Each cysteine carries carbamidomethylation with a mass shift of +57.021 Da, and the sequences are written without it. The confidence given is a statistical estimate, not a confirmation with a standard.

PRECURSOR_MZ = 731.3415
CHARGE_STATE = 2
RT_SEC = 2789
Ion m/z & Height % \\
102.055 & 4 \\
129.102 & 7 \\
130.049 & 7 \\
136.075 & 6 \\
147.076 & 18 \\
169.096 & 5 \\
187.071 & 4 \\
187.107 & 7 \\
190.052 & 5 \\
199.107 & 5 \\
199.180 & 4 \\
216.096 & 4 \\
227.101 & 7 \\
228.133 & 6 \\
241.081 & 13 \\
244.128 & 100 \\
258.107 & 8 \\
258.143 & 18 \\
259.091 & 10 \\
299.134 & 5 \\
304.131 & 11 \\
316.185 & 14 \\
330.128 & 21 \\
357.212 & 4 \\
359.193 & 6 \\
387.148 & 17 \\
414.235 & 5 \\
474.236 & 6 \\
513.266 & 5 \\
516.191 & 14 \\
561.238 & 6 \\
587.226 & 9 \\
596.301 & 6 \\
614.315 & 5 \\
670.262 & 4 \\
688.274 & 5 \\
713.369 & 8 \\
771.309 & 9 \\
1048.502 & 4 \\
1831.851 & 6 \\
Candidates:
1. (+42.01)-SEAGEATTGGTTLPQ	near certain, 99%
Calculated mass: 1460.6631 Da | Mass error: +3.7 ppm | Intensity explained: 68% | Protein's organism: Mus musculus | Measured neutral mass: 1460.668 Da
Peaks accounted for: 244.128 y2, 330.128 b3, 147.076 y1, 387.148 b4, 316.185 internal-TTL, 516.191 b5, 241.081 b2-H2O, 259.091 b2, 771.309 b8-H2O, 587.226 b6, 258.107 internal-EAG, 227.101 y2-NH3, 130.049 b1, 688.274 b7, 670.262 b7-H2O, 357.212 y3, 187.071 internal-GE, 102.055 a1, 216.096 internal-TGG

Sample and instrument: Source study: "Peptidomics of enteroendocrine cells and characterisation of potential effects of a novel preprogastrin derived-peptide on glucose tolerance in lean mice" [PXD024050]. Source organism: Mus musculus. The peptides were not produced by a protease digestion step. The measurements were made on Q Exactive.